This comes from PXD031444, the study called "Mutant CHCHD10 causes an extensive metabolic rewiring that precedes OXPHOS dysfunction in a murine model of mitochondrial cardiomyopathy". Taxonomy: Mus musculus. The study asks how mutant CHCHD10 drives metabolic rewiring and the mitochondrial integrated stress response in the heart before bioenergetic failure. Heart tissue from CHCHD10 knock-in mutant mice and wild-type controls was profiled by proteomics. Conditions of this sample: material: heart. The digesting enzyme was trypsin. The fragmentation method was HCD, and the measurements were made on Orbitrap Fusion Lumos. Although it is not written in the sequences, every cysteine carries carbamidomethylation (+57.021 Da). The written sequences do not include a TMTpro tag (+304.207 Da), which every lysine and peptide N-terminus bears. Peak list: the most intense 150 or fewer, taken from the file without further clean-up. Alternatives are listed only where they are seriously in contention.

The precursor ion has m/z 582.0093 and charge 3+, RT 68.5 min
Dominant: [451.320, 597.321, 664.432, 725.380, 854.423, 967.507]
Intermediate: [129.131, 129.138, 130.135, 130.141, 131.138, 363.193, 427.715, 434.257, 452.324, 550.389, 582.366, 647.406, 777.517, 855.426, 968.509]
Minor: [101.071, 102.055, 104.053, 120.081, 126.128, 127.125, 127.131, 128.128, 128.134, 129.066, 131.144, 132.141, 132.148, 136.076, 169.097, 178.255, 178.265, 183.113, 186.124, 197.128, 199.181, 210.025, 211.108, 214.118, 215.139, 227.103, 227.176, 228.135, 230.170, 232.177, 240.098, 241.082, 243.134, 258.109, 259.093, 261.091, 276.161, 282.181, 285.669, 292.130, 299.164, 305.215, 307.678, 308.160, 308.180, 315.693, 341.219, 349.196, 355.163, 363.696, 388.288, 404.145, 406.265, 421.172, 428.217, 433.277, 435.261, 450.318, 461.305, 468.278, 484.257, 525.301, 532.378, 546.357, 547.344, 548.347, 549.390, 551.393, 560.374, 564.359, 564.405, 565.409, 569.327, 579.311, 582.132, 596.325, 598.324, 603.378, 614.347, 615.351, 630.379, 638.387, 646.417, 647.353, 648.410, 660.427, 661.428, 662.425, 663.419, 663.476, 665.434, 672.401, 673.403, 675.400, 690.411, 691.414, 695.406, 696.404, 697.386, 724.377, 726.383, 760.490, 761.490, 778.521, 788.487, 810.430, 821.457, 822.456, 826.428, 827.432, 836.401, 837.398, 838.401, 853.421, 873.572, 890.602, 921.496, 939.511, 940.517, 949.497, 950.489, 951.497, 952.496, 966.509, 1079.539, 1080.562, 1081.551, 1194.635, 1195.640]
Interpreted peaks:
y1 +K	451.32
y2 +V	550.39
y3 +N	664.43
y4 +L	777.52
y5 +L	890.60
b1 +E	434.26
b2 +Y	597.32
b3 +Q	725.38
b4 +E	854.42
b5 +L	967.51
b7 +LN	1194.64
y2-H2O	532.38
y3-H2O	646.42
y3-NH3	647.41
y4-NH3	760.49
y5-NH3	873.57
b2-H2O	579.31
b4-NH3	837.40
b5-H2O	949.50
b5-NH3	950.49
a1	406.27
a2	569.33
a3	697.39
a4	826.43
a5	939.51
internal-NV-CO	186.12
internal-LL-CO	199.18
internal-NV	214.12
internal-EL-CO	215.14
internal-LL	227.18
internal-LN	228.14
internal-QE-H2O	240.10
internal-EL	243.13
internal-QE	258.11
internal-YQ	292.13
internal-LLN	341.22
internal-YQE	421.17
imm Q	101.07
imm E	102.06
imm Y	136.08
intact tag	305.22
tag reporter	126.13
tag reporter	127.13
tag reporter	127.13
tag reporter	128.13
tag reporter	128.13
tag reporter	129.13
tag reporter	129.14
tag reporter	130.14
tag reporter	130.14
tag reporter	131.14
tag reporter	131.14
tag reporter	132.14
tag reporter	132.15
b1 iso1	435.26
y1 iso1	452.32
y2 iso1	551.39
b2 iso1	598.32
y3-NH3 iso1	648.41
y3 iso1	665.43
b3 iso1	726.38
y4-NH3 iso1	761.49
y4 iso1	778.52
a4 iso1	827.43
b4-NH3 iso1	838.40
b4 iso1	855.43
a5 iso1	940.52
b5-NH3 iso1	951.50
b5-NH3 iso2	952.50
b5 iso1	968.51
b7 iso1	1195.64
Shortlist:
#1 EYQELLNVK [99%]
PTMs: only the fixed ones | Formula: C67[13C]14H132N14[15N]4O23 | Bond coverage: 8 of 8 | Taxon: Mus musculus | Observed mass: 1743.006 Da | Stretches of unproven order: none
Likely also present: QLGSMEEVLK, 3+, precursor 581.34. Ions: b2 546.36, y2 564.41, b3 603.38, y3 663.48, b4 690.41, b5 821.46, b7 1079.54